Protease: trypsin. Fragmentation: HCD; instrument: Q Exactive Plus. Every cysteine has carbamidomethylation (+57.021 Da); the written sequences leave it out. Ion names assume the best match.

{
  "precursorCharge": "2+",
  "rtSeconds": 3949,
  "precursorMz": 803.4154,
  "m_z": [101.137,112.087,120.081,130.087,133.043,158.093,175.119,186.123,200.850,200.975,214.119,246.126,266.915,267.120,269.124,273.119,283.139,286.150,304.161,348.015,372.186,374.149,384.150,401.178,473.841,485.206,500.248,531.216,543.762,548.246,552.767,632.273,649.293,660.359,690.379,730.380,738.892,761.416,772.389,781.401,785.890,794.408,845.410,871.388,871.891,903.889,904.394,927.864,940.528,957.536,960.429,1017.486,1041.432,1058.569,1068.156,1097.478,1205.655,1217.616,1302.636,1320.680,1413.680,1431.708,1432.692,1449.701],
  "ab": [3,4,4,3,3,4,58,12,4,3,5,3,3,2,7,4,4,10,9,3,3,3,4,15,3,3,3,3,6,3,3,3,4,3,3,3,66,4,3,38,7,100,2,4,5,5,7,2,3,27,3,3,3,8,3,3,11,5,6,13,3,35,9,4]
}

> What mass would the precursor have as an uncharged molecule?
Multiplying (m/z − 1.00728) by 2 gives a neutral mass of 1604.816 Da.

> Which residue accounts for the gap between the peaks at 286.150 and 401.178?
Peak-to-peak difference 115.028; matches aspartate (D), residue mass 115.027.

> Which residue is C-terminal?
Residue: arginine (R).

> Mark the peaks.
175.119 y1 +R, 660.359 y6, 761.416 y7 +T, 957.536 y9 +PV, 1058.569 y10 +T, 1205.655 y11 +F, 1320.680 y12 +D, 738.892 y13^2+ +R, 286.150 b2 +ER, 401.178 b3 +D, 548.246 b4 +F, 649.293 b5 +T, 845.410 b7 +PV, 1017.486 b9 +TA, 552.767 b10^2+ +S, 1217.616 b11 +I, 1431.708 b13 +VD, 158.093 y1-NH3, 273.119 y2-NH3, 372.186 y3-NH3, 730.380 y13-NH3^2+, 269.124 b2-NH3, 384.150 b3-NH3, 531.216 b4-NH3, 632.273 b5-NH3, 500.248 b9-H2O^2+, 543.762 b10-H2O^2+, 1413.680 b13-H2O, 794.408 precursor-H2O^2+, 112.087 imm R-NH3, 120.081 imm F

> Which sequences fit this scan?
ERDFTPVTASIVDR
How sure: secure, 99%
Other contenders: none found

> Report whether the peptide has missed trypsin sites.
1; cleavage was missed after R2.

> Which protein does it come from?
Light-independent protochlorophyllide reductase subunit B (chlB, P26238), residues 49 to 62.

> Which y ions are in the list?
y1, y6, y7, y9, y10, y11, y12 and y13.